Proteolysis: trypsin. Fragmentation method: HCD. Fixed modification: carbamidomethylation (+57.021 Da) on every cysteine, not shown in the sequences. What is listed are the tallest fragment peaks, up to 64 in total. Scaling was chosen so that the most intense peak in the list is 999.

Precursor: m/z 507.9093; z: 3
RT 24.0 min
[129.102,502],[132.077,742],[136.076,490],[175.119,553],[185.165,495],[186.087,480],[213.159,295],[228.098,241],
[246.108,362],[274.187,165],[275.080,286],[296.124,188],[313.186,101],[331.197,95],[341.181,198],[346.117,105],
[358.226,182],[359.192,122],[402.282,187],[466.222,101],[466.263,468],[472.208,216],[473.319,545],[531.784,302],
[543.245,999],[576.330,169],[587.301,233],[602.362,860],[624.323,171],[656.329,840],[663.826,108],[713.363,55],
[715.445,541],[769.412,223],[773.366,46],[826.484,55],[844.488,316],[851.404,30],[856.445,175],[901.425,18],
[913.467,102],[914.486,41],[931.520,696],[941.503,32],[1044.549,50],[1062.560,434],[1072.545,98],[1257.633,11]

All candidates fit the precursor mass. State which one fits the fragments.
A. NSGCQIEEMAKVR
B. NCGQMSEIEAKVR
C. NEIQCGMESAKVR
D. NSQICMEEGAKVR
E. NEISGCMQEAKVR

Candidate B.

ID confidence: near certain
Fragment annotation: y5 = 602.362, y8 = 931.520, y1 = 175.119, y4 = 473.319, y6 = 715.445, internal GQ = 186.087, y8(2+) = 466.263, y9 = 1062.560, y7 = 844.488, y9(2+) = 531.784, b2 = 275.080, y10-NH3(2+) = 587.301, y3 = 402.282, y6(2+) = 358.226, y11(2+) = 624.323, y2 = 274.187, internal CGQ = 346.117, y7-H2O = 826.484, y9-H2O = 1044.549, y8-NH3 = 914.486